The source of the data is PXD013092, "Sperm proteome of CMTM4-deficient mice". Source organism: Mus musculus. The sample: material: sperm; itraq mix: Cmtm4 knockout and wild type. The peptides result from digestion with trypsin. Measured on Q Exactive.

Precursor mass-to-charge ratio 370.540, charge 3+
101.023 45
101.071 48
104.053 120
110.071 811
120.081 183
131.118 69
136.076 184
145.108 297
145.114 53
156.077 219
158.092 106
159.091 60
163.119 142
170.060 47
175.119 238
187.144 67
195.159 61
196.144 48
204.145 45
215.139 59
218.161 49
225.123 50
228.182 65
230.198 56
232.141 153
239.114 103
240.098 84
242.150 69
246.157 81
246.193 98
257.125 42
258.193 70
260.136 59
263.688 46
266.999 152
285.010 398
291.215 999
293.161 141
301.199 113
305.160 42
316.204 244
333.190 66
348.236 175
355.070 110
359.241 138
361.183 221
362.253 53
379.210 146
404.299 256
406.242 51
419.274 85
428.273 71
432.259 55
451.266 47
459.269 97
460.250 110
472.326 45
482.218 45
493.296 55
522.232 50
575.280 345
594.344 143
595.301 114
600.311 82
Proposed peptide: (itraq4)-SEVDMLK(itraq4), probability 98%
Chemical formula: C42[13C]6H84N10[15N]2O15S; Theoretical neutral mass: 1108.6042 Da; Intensity explained: 31%; Cleavages seen: 6 of 6; Taxon: Mus musculus
Marked peaks: [(291.22, "y1"), (404.30, "y2"), (232.14, "b1"), (361.18, "b2"), (460.25, "b3"), (575.28, "b4"), (204.15, "a1"), (333.19, "a2"), (432.26, "a3"), (104.05, "imm(M)"), (145.11, "tag ion")]